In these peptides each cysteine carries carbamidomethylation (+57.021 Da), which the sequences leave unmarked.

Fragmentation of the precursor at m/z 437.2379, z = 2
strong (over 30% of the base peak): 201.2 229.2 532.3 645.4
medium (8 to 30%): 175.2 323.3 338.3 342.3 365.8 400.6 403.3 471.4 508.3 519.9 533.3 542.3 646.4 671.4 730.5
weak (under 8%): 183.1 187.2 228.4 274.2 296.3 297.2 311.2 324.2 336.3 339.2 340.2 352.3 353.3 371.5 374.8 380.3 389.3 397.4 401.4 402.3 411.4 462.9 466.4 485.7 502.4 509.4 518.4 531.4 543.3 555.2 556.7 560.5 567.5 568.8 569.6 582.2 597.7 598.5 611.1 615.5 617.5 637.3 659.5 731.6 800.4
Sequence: DLIEEVR [very likely, 90%]
Chemical formula: C37H64N10O14; Calculated monoisotopic mass: 872.4603 Da; Intensity explained: 58%; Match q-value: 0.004; Observed mass: 872.461 Da
Fragment annotation:
| m/z | ion |
|---|---|
| 175.2 | y(1) |
| 201.2 | a(2) |
| 229.2 | b(2) |
| 274.2 | y(2) |
| 323.3 | y(5)²⁺ |
| 342.3 | b(3) |
| 403.3 | y(3) |
| 471.4 | b(4) |
| 532.3 | y(4) |
| 533.3 | y(4) M+1 |
| 645.4 | y(5) |
| 646.4 | y(5) M+1 |

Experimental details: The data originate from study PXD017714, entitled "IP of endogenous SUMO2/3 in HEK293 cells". Organism: Homo sapiens. The digestion used trypsin. For these measurements the instrument was LTQ Orbitrap Elite and fragmentation was done by CID. Expect fragment mass errors of up to 0.5 m/z.